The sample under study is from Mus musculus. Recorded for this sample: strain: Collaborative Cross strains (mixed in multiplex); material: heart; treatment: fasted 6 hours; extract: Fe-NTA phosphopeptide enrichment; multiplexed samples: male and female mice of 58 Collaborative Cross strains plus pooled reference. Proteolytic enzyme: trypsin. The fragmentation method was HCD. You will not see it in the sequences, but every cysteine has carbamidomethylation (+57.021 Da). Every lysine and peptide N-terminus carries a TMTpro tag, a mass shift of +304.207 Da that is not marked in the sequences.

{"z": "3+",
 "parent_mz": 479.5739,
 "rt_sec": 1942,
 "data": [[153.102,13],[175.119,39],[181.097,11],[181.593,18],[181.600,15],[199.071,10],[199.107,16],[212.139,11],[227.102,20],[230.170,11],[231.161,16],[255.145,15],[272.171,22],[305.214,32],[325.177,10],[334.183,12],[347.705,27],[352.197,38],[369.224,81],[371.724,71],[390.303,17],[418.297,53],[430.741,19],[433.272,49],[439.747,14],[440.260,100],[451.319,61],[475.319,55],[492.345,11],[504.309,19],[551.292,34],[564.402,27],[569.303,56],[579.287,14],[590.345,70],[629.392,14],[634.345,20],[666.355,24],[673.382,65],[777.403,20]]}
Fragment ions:
mz,ion
175.119,y1+ +R
272.171,y2+ +P
369.224,y3+ +P
440.260,y4+ +A
569.303,y5+ +E
666.355,y6+ +P
418.297,b1+ +L
475.319,b2+ +G
590.345,b3+ +D
255.145,y2-NH3+
352.197,y3-NH3+
551.292,y5-H2O+
673.382,b4-H3PO4+
390.303,a1+
199.107,int PE-CO
227.102,int PE
305.214,tag ion
Candidate: LGDT[+79.9663]PEAPPR
Probability: 99%
Could also be: none in contention
Modifications: phosphorylation on T4
Theoretical neutral mass: 1435.7033 Da
Error: -2.4 ppm
Backbone bonds with an ion: 9 of 9
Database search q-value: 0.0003
Order not fixed by the main ion series: none